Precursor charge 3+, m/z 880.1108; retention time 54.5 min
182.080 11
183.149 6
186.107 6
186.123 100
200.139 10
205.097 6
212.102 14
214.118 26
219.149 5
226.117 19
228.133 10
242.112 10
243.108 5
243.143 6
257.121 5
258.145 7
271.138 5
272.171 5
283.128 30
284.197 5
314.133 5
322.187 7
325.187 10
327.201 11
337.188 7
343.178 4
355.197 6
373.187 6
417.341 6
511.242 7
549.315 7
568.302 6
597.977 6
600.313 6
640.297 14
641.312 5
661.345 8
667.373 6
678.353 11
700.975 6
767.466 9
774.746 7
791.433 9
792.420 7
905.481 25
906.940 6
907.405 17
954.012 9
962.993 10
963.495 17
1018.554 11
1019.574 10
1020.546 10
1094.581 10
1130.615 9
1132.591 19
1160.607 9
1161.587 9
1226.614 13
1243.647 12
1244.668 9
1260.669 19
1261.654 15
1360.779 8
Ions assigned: y(2) = 322.187 | y(4) = 549.315 | y(5) = 678.353 | y(6) = 791.433 | y(7) = 905.481 | y(8) = 1018.554 | y(9) = 1132.591 | y(10) = 1260.669 | y(19)²⁺ = 1161.587 | b(1) = 186.123 | b(7) = 907.405 | b(10)²⁺ = 640.297 | y(10)-NH3 = 1243.647 | b(5)-H2O = 600.313 | int. PQF = 373.187
Potential peptides:
1. [Carbamidomethyl]-KMVTTEC[Carbamidomethyl]PQFVQNINIENLFR 0.80

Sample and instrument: Sample details: material: lung. The peptides come from proteins digested with trypsin. Acquired with HCD fragmentation.